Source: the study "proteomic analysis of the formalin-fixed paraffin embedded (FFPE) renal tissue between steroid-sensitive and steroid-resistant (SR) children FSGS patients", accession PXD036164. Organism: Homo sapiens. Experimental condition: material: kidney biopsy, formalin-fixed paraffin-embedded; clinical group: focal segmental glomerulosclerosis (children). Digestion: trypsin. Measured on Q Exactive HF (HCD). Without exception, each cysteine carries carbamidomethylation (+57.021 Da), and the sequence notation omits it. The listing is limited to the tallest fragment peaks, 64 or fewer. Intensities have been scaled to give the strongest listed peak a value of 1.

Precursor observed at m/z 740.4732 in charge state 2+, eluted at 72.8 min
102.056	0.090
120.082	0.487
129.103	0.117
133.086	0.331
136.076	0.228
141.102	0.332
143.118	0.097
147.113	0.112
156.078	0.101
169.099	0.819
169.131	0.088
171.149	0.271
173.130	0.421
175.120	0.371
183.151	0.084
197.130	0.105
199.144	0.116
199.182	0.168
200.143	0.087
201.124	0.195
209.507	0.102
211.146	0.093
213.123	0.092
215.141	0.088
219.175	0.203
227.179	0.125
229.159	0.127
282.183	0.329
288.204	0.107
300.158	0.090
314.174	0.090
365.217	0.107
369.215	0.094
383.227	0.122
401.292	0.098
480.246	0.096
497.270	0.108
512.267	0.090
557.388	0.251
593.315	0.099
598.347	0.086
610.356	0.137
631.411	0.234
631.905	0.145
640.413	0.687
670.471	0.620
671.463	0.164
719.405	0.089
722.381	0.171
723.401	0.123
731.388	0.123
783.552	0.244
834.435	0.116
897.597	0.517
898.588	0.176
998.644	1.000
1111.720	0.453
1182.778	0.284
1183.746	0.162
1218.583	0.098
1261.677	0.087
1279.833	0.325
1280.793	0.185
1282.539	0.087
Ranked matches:
#1 SLPALTNIIK(+27.99)ILR (90%)
Molecular formula: C68H122N18O18
Monoisotopic mass: 1478.9184 Da
Bonds covered: 11 of 12
From protein: Phenylalanine-4-hydroxylase (PAH, P00439)
Organism: Homo sapiens
Neutral mass: 1478.932 Da
Assigned peaks: y1 = 175.120, y2 = 288.204, y3 = 401.292, y4 = 557.388, y5 = 670.471, y6 = 783.552, y7 = 897.597, y8 = 998.644, y9 = 1111.720, y10 = 1182.778, y11 = 1279.833, y11 2+ = 640.413, b2 = 201.124, b4 = 369.215, y11-H2O 2+ = 631.411, y11-NH3 2+ = 631.905, a2 = 173.130, int(PA-CO) = 141.102, int(PA) = 169.099, int(LP-CO) = 183.151, int(LT-H2O) = 197.130, int(II-CO) = 199.182, int(LP) = 211.146, int(LT) = 215.141, int(II) = 227.179, int(LPA) = 282.183